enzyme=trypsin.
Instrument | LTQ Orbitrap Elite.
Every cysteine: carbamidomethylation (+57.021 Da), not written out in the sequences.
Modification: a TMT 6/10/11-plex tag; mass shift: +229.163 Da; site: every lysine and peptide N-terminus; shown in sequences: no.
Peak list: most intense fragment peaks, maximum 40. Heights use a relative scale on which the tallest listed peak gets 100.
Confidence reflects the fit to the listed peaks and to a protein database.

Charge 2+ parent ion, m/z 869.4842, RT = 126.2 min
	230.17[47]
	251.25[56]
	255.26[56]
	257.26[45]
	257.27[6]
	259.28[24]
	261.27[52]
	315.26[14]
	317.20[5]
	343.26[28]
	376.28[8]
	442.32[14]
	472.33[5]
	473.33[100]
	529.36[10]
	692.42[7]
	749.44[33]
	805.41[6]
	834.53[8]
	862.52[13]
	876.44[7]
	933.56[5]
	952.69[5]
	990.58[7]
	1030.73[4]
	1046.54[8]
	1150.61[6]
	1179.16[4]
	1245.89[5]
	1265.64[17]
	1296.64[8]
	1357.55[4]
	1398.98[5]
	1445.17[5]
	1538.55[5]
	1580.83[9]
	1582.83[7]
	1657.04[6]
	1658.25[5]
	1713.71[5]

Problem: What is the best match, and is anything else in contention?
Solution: LVSYGIAGCDPK
Confidence: 0.99

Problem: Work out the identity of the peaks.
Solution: 376.28 = y1 | 473.33 = y2 | 805.41 = y5 | 876.44 = y6 | 1046.54 = y8 | 1296.64 = y10 | 343.26 = b1 | 442.32 = b2 | 529.36 = b3 | 692.42 = b4 | 749.44 = b5 | 862.52 = b6 | 933.56 = b7 | 990.58 = b8 | 1150.61 = b9 | 1265.64 = b10 | 315.26 = a1 | 834.53 = a6 | 230.17 = whole tag

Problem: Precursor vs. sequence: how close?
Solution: The calculated m/z equals 869.4841; accordingly, the error equals +0.1 ppm.